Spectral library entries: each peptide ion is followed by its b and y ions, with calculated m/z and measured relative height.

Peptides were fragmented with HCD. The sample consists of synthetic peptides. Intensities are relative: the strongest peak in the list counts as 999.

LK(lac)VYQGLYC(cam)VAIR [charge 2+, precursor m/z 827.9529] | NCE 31
175.12 493 y1
288.20 999 y2
314.21 348 b2
359.24 26 y3
381.21 167 b6(2+)
413.28 135 b3
437.76 16 b7(2+)
447.75 8 y7(2+)
576.34 4 b4
618.34 8 y5
684.36 26 b11(2+)
740.90 4 b12(2+)
761.42 35 b6
781.40 21 y6
874.50 9 b7
951.51 43 y8
1079.57 5 y9

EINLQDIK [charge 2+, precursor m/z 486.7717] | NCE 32
147.11 517 y1
243.13 195 b2
260.20 641 y2
308.69 14 y5(2+)
357.18 348 b3
365.71 36 y6(2+)
375.22 349 y3
422.25 48 y7(2+)
470.26 23 b4
503.28 515 y4
598.32 2 b5
616.37 471 y5
730.41 999 y6
843.49 29 y7

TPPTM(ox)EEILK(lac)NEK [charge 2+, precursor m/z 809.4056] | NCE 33
147.11 225 y1
199.11 315 b2
390.20 235 y3
590.31 195 y4
703.40 215 y5
710.36 185 y11(2+)
758.88 999 y12(2+)
816.48 147 y6
945.53 74 y7
1028.50 50 b9
1074.57 95 y8
1221.60 157 y9
1419.70 302 y11

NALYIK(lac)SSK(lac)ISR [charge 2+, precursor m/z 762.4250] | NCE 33
175.12 109 y1
186.09 371 b2
262.15 107 y2
299.17 769 b3
375.24 79 y3
462.23 167 b4
475.27 28 y7(2+)
531.81 42 y8(2+)
575.31 21 b9(2+)
575.32 21 b5
575.35 42 y4
613.34 16 y9(2+)
662.38 139 y5
749.42 686 y6
949.53 999 y7
1062.62 897 y8
1225.68 972 y9
1338.76 173 y10

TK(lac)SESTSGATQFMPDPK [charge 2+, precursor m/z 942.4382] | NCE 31
147.11 119 y1
244.17 999 y2
302.17 876 b2
359.19 16 y3
389.20 276 b3
456.25 632 y4
587.29 209 y5
605.28 8 b5
734.35 70 y6
748.34 29 y14(2+)
793.36 13 b7
862.41 79 y7
921.42 24 b9
963.46 104 y8
1091.52 216 y10
1178.55 161 y11
1279.60 71 y12
1366.63 141 y13
1428.63 42 b13
1582.71 237 y15

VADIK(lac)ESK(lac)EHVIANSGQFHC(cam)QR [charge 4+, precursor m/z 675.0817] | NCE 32
171.11 698 b2
175.12 691 y1
286.14 999 b3
303.18 60 y2
399.22 124 b4
438.20 24 y6(2+)
466.71 34 y7(2+)
508.27 27 b8(2+)
560.29 55 b14(3+)
567.25 12 y9(2+)
589.30 23 b15(3+)
602.77 108 y10(2+)
628.30 22 y15(3+)
659.31 24 y11(2+)
728.38 32 b6
747.40 11 b12(2+)
777.37 7 y13(2+)
815.41 5 b7
841.89 12 y14(2+)
941.95 5 y15(2+)
1049.99 39 y17(2+)
1133.49 15 y9
1150.05 6 y18(2+)
1262.10 16 b21(2+)
1281.63 12 b10

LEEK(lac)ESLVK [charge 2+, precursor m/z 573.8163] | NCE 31
147.11 507 y1
243.13 644 b2
246.18 169 y2
359.27 77 y3
372.18 108 b3
388.23 77 y6(2+)
446.30 348 y4
452.75 44 y7(2+)
517.27 53 y8(2+)
572.29 52 b4
575.34 281 y5
775.46 358 y6
788.37 46 b6
904.50 999 y7
1033.54 315 y8

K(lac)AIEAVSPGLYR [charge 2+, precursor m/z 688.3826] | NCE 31
175.12 248 y1
272.16 999 b2
338.18 191 y2
385.24 488 b3
386.22 13 b7(2+)
396.22 22 y7(2+)
496.26 16 y9(2+)
514.29 106 b4
585.32 80 b5
601.33 10 b11(2+)
605.34 241 y5
684.39 36 b6
692.37 512 y6
791.44 236 y7
862.48 348 y8
925.50 20 b9
991.52 477 y9
1104.60 590 y10
1175.64 90 y11

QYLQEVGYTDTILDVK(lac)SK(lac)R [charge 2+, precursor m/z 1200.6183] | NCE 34
175.12 999 y1
292.13 329 b2
405.21 593 b3
761.45 766 y5
876.48 317 y6
989.56 319 y7
1639.85 586 y13

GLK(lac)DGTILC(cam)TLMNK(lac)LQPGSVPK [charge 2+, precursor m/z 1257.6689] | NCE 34
147.11 107 y1
171.11 61 b2
244.17 894 y2
343.23 90 y3
371.23 261 b3
430.27 34 y4
486.26 84 b4
487.29 46 y5
584.34 999 y6
644.32 63 b6
712.40 89 y7
757.41 53 b7
825.48 80 y8
1139.64 110 y10
1270.68 73 y11
1383.77 51 y12
1484.81 44 y13

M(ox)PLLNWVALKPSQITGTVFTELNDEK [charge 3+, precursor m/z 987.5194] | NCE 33
147.11 164 y1
245.10 656 b2
276.16 255 y2
358.18 999 b3
391.18 141 y3
471.26 266 b4
498.24 34 y8(2+)
505.23 340 y4
585.31 281 b5
618.31 442 y5
747.35 240 y6
771.39 249 b6
848.40 470 y7
870.45 138 b7
889.94 111 y16(2+)
934.01 31 b17(2+)
941.49 138 b8
953.99 224 y17(2+)
995.47 835 y8
1010.53 72 y18(2+)
1046.05 157 y19(2+)
1054.58 124 b9
1094.54 316 y9
1095.59 174 y20(2+)
1188.63 86 y21(2+)
1195.58 212 y10
1245.65 136 y22(2+)
1252.61 627 y11
1302.19 134 y23(2+)
1353.65 879 y12
1358.73 54 y24(2+)
1466.74 257 y13
1594.80 65 y14
1681.83 84 y15
1778.88 758 y16
1906.98 63 y17

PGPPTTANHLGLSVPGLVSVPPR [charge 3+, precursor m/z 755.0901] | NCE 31
155.08 357 b2
175.12 716 y1
185.12 104 y3(2+)
252.13 134 b3
369.22 363 y3
437.21 59 b9(2+)
450.23 122 b5
461.28 295 y9(2+)
468.29 76 y4
493.76 6 b10(2+)
510.81 14 y10(2+)
522.27 88 b11(2+)
554.33 19 y11(2+)
555.32 183 y5
622.32 174 b7
622.33 174 b13(2+)
654.39 232 y6
671.86 44 b14(2+)
736.36 101 b8
764.45 73 y15(2+)
767.48 11 y7
824.50 63 y8
856.99 19 y17(2+)
873.42 81 b9
921.55 999 y9
1020.62 69 y10
1055.09 19 y21(2+)
1083.61 117 y22(2+)
1107.65 71 y11
1156.61 21 b12
1220.74 88 y12
1243.64 49 b13
1277.76 102 y13
1342.71 12 b14
1609.87 11 b17
1814.03 10 y18

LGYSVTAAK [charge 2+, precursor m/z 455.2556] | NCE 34
147.11 999 y1
171.11 447 b2
218.15 244 y2
390.23 429 y4
576.34 709 y6
739.40 573 y7
796.42 996 y8

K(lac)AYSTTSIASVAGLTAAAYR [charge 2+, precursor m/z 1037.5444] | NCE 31
175.12 188 y1
272.16 412 b2
338.18 90 y2
409.22 92 y3
435.22 589 b3
480.26 113 y4
522.26 140 b4
551.29 117 y5
623.30 35 b5
632.36 10 y13(2+)
652.34 254 y6
655.34 18 b13(2+)
724.35 78 b6
762.40 7 b15(2+)
765.43 121 y7
811.38 111 b7
820.44 43 y17(2+)
822.45 380 y8
893.48 770 y9
901.97 22 y18(2+)
924.47 49 b8
950.49 17 b19(2+)
992.55 133 y10
995.50 18 b9
1079.58 499 y11
1082.54 13 b10
1150.62 999 y12
1252.64 16 b12
1263.71 259 y13
1350.74 350 y14
1451.79 236 y15
1552.83 145 y16
1594.83 7 b16
1639.86 167 y17
1802.93 27 y18
1873.97 14 y19